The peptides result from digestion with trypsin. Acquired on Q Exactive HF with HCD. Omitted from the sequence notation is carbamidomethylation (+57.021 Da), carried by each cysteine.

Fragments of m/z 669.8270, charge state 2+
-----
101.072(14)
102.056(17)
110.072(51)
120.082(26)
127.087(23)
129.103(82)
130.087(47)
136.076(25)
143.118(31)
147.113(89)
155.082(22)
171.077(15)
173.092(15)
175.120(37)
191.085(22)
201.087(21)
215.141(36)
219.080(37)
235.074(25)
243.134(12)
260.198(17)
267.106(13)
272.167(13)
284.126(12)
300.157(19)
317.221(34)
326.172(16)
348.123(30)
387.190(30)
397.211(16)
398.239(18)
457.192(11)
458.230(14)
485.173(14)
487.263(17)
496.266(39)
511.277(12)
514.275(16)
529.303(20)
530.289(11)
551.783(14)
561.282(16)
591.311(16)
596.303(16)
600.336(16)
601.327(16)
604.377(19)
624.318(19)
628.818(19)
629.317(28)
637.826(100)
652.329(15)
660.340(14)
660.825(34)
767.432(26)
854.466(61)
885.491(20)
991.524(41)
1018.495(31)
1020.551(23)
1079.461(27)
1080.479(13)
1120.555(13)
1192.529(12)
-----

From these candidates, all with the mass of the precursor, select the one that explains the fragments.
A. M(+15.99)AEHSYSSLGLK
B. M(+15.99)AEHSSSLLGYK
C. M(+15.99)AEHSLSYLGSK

Answer: A
b and y ions that find a matching peak: 13 for A, 11 for B and 11 for C.

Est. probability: 99%
Peaks accounted for:
m/z 147.11: y1
m/z 260.20: y2
m/z 317.22: y3
m/z 767.43: y7
m/z 854.47: y8
m/z 991.52: y9
m/z 496.27: y9^2
m/z 1120.56: y10
m/z 596.30: y11^2
m/z 219.08: b2
m/z 348.12: b3
m/z 1079.46: b10
m/z 1192.53: b11
m/z 129.10: y1-H2O
m/z 130.09: y1-NH3
m/z 487.26: y9-H2O^2
m/z 551.78: y10-H2O^2
m/z 155.08: b2-CH4SO
m/z 284.13: b3-CH4SO
m/z 191.09: a2
m/z 637.83: p-CH4SO^2
m/z 660.83: p-H2O^2
m/z 173.09: AE-CO internal
m/z 201.09: AE internal
m/z 102.06: Imm-E
m/z 110.07: Imm-H
m/z 136.08: Imm-Y